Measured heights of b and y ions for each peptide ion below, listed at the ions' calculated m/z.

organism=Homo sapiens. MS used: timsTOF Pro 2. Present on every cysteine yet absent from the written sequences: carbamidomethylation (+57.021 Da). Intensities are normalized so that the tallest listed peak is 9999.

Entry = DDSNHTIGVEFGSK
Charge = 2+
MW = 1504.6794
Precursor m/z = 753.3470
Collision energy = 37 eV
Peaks
mass 291.166 | i 9999 | annotation y3
mass 937.499 | i 8373 | annotation y9
mass 569.195 | i 7904 | annotation b5
mass 723.367 | i 5815 | annotation y7
mass 438.235 | i 5737 | annotation y4
mass 836.451 | i 5502 | annotation y8
mass 1068.459 | i 4960 | annotation b10
mass 783.327 | i 4572 | annotation b7
mass 840.348 | i 4030 | annotation b8
mass 1215.528 | i 3952 | annotation b11
mass 666.346 | i 3642 | annotation y6
mass 567.277 | i 3332 | annotation y5
mass 670.243 | i 2868 | annotation b6
mass 1188.601 | i 1705 | annotation y11
mass 1074.558 | i 1473 | annotation y10

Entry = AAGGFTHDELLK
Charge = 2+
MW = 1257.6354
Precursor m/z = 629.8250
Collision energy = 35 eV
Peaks
mass 617.350 | i 9999 | annotation y5
mass 260.197 | i 9608 | annotation y2
mass 1112.537 | i 7841 | annotation b11
mass 999.453 | i 7548 | annotation b10
mass 642.299 | i 7353 | annotation b7
mass 373.281 | i 6664 | annotation y3
mass 754.409 | i 6469 | annotation y6
mass 502.324 | i 5981 | annotation y4
mass 855.457 | i 5688 | annotation y7
mass 757.326 | i 4804 | annotation b8
mass 1002.525 | i 4804 | annotation y8
mass 1116.568 | i 4707 | annotation y10
mass 257.124 | i 2549 | annotation b4
mass 886.369 | i 1863 | annotation b9

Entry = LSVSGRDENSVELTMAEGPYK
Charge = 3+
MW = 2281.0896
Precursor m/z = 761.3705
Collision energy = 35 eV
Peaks
mass 637.305 | i 9999 | annotation b12++
mass 664.330 | i 8349 | annotation y6
mass 572.783 | i 8246 | annotation b11++
mass 593.293 | i 8041 | annotation y5
mass 1068.499 | i 7421 | annotation b20++
mass 523.249 | i 7114 | annotation b10++
mass 448.713 | i 6596 | annotation y8++
mass 795.371 | i 6391 | annotation y7
mass 1009.502 | i 6186 | annotation y9
mass 1085.010 | i 5668 | annotation y20++
mass 1273.602 | i 5463 | annotation b12
mass 464.250 | i 5053 | annotation y4
mass 1041.494 | i 4741 | annotation y19++
mass 1237.613 | i 4638 | annotation y11
mass 1138.545 | i 4433 | annotation y10
mass 896.418 | i 4123 | annotation y8
mass 1144.559 | i 4123 | annotation b11
mass 1045.491 | i 3608 | annotation b10

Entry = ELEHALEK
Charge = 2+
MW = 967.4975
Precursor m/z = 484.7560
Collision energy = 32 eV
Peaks
mass 276.155 | i 9999 | annotation y2
mass 580.273 | i 9516 | annotation b5
mass 597.336 | i 9516 | annotation y5
mass 460.277 | i 9355 | annotation y4
mass 509.235 | i 9193 | annotation b4
mass 726.378 | i 9193 | annotation y6
mass 693.357 | i 8066 | annotation b6
mass 839.462 | i 7094 | annotation y7
mass 822.399 | i 3225 | annotation b7

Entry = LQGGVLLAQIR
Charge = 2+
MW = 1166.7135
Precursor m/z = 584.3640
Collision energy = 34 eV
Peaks
mass 600.383 | i 9999 | annotation y5
mass 926.578 | i 9716 | annotation y9
mass 713.467 | i 9643 | annotation y6
mass 455.261 | i 7236 | annotation b5
mass 487.299 | i 6240 | annotation y4
mass 416.262 | i 6030 | annotation y3
mass 299.171 | i 5888 | annotation b3
mass 242.150 | i 5815 | annotation b2
mass 568.345 | i 4538 | annotation b6
mass 356.193 | i 4043 | annotation b4
mass 812.535 | i 3901 | annotation y7
mass 288.203 | i 3049 | annotation y2
mass 1054.637 | i 2127 | annotation y10
mass 869.557 | i 1560 | annotation y8

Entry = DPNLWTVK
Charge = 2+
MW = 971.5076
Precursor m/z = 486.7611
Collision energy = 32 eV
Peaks
mass 533.308 | i 9999 | annotation y4
mass 760.435 | i 9315 | annotation y6
mass 246.181 | i 7841 | annotation y2
mass 626.293 | i 7045 | annotation b5
mass 440.214 | i 6020 | annotation b4
mass 646.392 | i 5683 | annotation y5
mass 347.229 | i 4885 | annotation y3
mass 727.341 | i 3181 | annotation b6

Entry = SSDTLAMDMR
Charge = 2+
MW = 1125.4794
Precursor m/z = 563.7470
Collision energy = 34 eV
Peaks
mass 623.264 | i 9999 | annotation y5
mass 306.159 | i 8349 | annotation y2
mass 391.146 | i 7734 | annotation b4
mass 552.227 | i 7319 | annotation y4
mass 421.186 | i 6699 | annotation y3
mass 837.396 | i 6288 | annotation y7
mass 736.348 | i 5771 | annotation y6
mass 952.423 | i 5156 | annotation y8
mass 575.267 | i 2578 | annotation b6

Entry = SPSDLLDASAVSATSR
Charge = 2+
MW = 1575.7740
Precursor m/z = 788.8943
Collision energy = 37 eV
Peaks
mass 387.151 | i 9999 | annotation b4
mass 434.236 | i 6391 | annotation y4
mass 613.319 | i 5336 | annotation b6
mass 778.405 | i 5336 | annotation y8
mass 728.346 | i 4887 | annotation b7
mass 521.268 | i 4812 | annotation y5
mass 691.373 | i 4060 | annotation y7
mass 799.383 | i 3759 | annotation b8
mass 500.235 | i 3383 | annotation b5
mass 1056.521 | i 3383 | annotation b11
mass 1077.553 | i 3383 | annotation y11
mass 849.442 | i 1804 | annotation y9
mass 620.336 | i 677 | annotation y6
mass 964.469 | i 677 | annotation y10

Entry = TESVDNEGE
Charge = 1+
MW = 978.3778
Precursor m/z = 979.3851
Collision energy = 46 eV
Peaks
mass 318.130 | i 9999 | annotation b3
mass 563.194 | i 9882 | annotation y5
mass 646.268 | i 7856 | annotation b6
mass 832.332 | i 7616 | annotation b8
mass 775.310 | i 6786 | annotation b7
mass 334.124 | i 6308 | annotation y3
mass 448.167 | i 4643 | annotation y4
mass 749.295 | i 3332 | annotation y7
mass 662.263 | i 1428 | annotation y6